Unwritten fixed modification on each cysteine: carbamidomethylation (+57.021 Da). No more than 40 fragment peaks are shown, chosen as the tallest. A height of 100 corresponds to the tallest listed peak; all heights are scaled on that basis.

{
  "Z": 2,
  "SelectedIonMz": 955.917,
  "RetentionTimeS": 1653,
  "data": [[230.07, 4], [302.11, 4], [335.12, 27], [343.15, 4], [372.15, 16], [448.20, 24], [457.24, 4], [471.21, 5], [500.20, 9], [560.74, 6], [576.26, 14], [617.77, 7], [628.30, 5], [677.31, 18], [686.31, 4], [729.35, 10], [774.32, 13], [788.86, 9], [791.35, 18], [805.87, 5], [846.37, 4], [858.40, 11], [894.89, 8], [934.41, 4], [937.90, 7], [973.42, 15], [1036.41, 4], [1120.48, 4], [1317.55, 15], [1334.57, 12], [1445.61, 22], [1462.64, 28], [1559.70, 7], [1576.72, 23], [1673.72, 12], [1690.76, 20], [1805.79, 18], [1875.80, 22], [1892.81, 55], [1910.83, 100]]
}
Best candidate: DNAAQKTEDFNTQLNDS
Match confidence: 99%
Close rivals: none found
Formula: C77H119N23O34; Calculated mass: 1909.8290 Da; Share of listed intensity explained: 75%; Observed mass: 1909.819 Da; Termini: one end was not made by the enzyme
Fragment assignments: y3+ +NDS = 335.12 | y4+ +L = 448.20 | y5+ +Q = 576.26 | y6+ +T = 677.31 | y7+ +N = 791.35 | y14++ = 805.87 | b2+ +DN = 230.07 | b4+ +AA = 372.15 | b5+ +Q = 500.20 | b6+ +K = 628.30 | b7+ +T = 729.35 | b8+ +E = 858.40 | b9+ +D = 973.42 | b10+ +F = 1120.48 | b10++ = 560.74 | b11++ +N = 617.77 | b14+ +TQL = 1576.72 | b14++ = 788.86 | b15+ +N = 1690.76 | b16+ +D = 1805.79 | y7-NH3+ = 774.32 | y9-NH3+ = 1036.41 | b12-H2O+ = 1317.55 | b13-H2O+ = 1445.61 | b14-NH3+ = 1559.70 | b15-NH3+ = 1673.72 | b16-NH3++ = 894.89 | precursor+ = 1910.83 | int(NTQL) = 457.24

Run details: Digestion: trypsin.